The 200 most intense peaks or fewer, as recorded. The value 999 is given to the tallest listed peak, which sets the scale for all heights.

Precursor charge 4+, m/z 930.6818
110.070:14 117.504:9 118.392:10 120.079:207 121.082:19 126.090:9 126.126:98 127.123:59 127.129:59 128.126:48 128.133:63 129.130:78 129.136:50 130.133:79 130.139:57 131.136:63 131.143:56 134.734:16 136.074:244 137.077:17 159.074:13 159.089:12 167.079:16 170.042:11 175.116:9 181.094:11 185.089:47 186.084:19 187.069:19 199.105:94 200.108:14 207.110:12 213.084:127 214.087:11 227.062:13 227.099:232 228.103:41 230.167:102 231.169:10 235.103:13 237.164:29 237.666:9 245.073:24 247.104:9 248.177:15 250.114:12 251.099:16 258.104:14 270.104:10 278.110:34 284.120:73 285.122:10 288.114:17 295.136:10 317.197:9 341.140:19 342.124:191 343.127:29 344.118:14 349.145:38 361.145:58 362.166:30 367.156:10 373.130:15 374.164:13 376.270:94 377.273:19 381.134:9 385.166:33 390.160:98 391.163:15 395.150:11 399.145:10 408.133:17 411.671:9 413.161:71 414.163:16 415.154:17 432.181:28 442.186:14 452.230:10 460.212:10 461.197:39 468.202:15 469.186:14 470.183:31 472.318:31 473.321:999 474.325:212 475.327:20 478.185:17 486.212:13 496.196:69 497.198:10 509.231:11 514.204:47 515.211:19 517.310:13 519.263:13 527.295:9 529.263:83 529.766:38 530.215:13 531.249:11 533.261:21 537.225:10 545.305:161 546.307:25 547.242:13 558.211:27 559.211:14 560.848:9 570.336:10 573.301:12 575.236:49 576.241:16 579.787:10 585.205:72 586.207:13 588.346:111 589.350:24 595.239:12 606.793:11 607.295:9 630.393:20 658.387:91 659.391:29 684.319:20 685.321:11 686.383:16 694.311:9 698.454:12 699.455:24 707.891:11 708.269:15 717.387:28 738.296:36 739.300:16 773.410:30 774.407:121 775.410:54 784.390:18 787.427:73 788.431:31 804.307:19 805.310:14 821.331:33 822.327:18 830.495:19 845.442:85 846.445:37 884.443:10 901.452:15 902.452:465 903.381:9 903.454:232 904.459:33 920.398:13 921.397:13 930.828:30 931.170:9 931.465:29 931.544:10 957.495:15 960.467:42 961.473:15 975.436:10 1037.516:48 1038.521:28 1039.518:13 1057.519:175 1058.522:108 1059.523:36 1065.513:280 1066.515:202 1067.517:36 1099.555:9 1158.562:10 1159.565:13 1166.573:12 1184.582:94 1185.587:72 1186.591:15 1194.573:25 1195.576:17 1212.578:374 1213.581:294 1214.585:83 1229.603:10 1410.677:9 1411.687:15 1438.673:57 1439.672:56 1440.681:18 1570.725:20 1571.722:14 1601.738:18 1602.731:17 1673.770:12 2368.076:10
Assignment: [TMT6plex]-SK[Succinyl]IEDYFPEYANYTVPEDATPDAGEDPK[TMT6plex] - 0.90
Modifications: a TMT 6/10/11-plex tag on the N-terminus, succinylation on K2 and a TMT 6/10/11-plex tag on K28; Molecular formula: C161[13C]8H245N33[15N]2O59; Theoretical neutral mass: 3718.7456 Da; Precursor mass error: -12.8 ppm; Share of listed intensity explained: 88%; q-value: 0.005; Protein: Guanine nucleotide-binding protein G(olf) subunit alpha (Gnal, Q8CGK7); Location: 293-320; Taxon: Mus musculus; Residues the ladder does not order: P8-E9, A11-Y13, T14-V15, P16-D18
Peak annotations: y1 376.270; y2 473.321; y2²⁺ 237.164; y3 588.346; y4 717.387; y5 774.407; y6 845.442; y7 960.467; y8 1057.519; y8²⁺ 529.263; y9 1158.562; y9²⁺ 579.787; y10 1229.603; y13 1570.725; b1 317.197; b2 545.305; b3 658.387; b4 787.427; b5 902.452; b6 1065.513; b6²⁺ 533.261; b7 1212.578; b7²⁺ 606.793; b9 1438.673; b10 1601.738; b13²⁺ 975.436; y3-H2O 570.336; b2-H2O 527.295; b5-H2O 884.443; b7-H2O 1194.573; a2 517.310; a3 630.393; a6 1037.516; a7 1184.582; a9 1410.677; internal DA-CO 159.074; internal TP-H2O 181.094; internal PD-CO 185.089; internal AN 186.084; internal DA 187.069; internal TP 199.105; internal YA-CO 207.110; internal PD 213.084; internal ED-H2O 227.062; internal PE 227.099; internal YA 235.103; internal ED 245.073; internal NY-CO 250.114; internal AGE 258.104; internal DAT-H2O 270.104; internal NY 278.110; internal PDA 284.120; internal DAT 288.114; internal PDAG 341.140; internal PED 342.124; internal YAN 349.145; internal DAGE 373.130; internal FPE 374.164; internal DATP 385.166; internal PEY 390.160; internal GEDP 399.145; internal EDY 408.133; internal PEDA 413.161; internal PEYA 461.197; internal PDAGE 470.183; internal EYAN 478.185; internal PEDAT 514.204; internal YFPE 537.225; internal PEYAN 575.236; internal PDAGED 585.205; internal PEYANY 738.296; Imm-F 120.079; Imm-Y 136.074; tag ion 230.167; tag reporter 126.126; tag reporter 127.123; tag reporter 127.129; tag reporter 128.126; tag reporter 128.133; tag reporter 129.130; tag reporter 129.136; tag reporter 130.133; tag reporter 130.139; tag reporter 131.136; tag reporter 131.143; Imm-F M+1 121.082; Imm-Y M+1 137.077; internal TP M+1 200.108; internal PD M+1 214.087; internal PE M+1 228.103; tag ion M+1 231.169; y2²⁺ M+1 237.666; internal PDA M+1 285.122; internal PED M+1 343.127; y1 M+1 377.273; internal PEY M+1 391.163; internal PEDA M+1 414.163; y2 M+1 474.325; y2 M+2 475.327; internal PEDAT M+1 515.211; y8²⁺ M+1 529.766; b2 M+1 546.307; internal PEYAN M+1 576.241; internal PDAGED M+1 586.207; y3 M+1 589.350; b7²⁺ M+1 607.295; b3 M+1 659.391; internal PEYANY M+1 739.300; y5 M+1 775.410; b4 M+1 788.431; y6 M+1 846.445; b5 M+1 903.454; b5 M+2 904.459; y7 M+1 961.473; a6 M+1 1038.521; a6 M+2 1039.518; y8 M+1 1058.522; y8 M+2 1059.523; b6 M+1 1066.515; b6 M+2 1067.517; y9 M+1 1159.565; a7 M+1 1185.587; a7 M+2 1186.591; b7-H2O M+1 1195.576; b7 M+1 1213.581; b7 M+2 1214.585; a9 M+1 1411.687; b9 M+1 1439.672; b9 M+2 1440.681; y13 M+1 1571.722; b10 M+1 1602.731

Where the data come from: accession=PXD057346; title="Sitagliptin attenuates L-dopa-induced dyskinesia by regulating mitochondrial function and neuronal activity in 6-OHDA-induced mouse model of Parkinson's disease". The sample was obtained from Mus musculus. Conditions of this sample: run type: fraction series; material: striatum; mixed conditions: vehicle + L-dopa and sitagliptin + L-dopa; fraction: fraction 01. Protease: trypsin. Recorded with HCD fragmentation (instrument: Orbitrap Exploris 240).